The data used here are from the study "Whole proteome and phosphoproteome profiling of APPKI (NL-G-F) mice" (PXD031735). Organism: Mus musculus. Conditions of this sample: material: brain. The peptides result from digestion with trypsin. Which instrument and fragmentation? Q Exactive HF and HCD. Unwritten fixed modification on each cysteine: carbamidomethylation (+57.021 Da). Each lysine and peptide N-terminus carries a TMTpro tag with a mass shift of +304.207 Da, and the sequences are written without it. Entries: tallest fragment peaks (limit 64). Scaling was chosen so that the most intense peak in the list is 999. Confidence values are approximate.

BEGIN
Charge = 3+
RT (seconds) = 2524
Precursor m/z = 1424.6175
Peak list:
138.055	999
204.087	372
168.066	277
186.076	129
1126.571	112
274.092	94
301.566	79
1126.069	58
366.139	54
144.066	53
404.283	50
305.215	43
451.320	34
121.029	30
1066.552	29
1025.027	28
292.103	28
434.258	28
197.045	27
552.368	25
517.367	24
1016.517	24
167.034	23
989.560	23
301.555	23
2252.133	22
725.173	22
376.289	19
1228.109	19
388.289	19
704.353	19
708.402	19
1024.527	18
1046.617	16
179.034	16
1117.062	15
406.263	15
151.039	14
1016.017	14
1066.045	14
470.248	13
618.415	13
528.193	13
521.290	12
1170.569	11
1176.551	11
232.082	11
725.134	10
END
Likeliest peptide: VLTNQESPYQNHTGR, glycosylated (about 2223 Da of glycan, composition uncertain), taking the precursor as the M+1 isotope peak - probable
Neutral mass: 4270.831 Da
Identified fragments:
138.055  HexNAc fragment
144.066  HexNAc fragment
168.066  HexNAc-2H2O
186.076  HexNAc-H2O
204.087  HexNAc
305.215  whole tag
366.139  HexHexNAc
376.289  a1
404.283  b1
470.248  y4
517.367  b2
528.193  Hex2HexNAc
618.415  b3
989.560  b6
1024.527  Y0++
1025.027  Y0++ iso1
1126.069  Y1++
1126.571  Y1++ iso1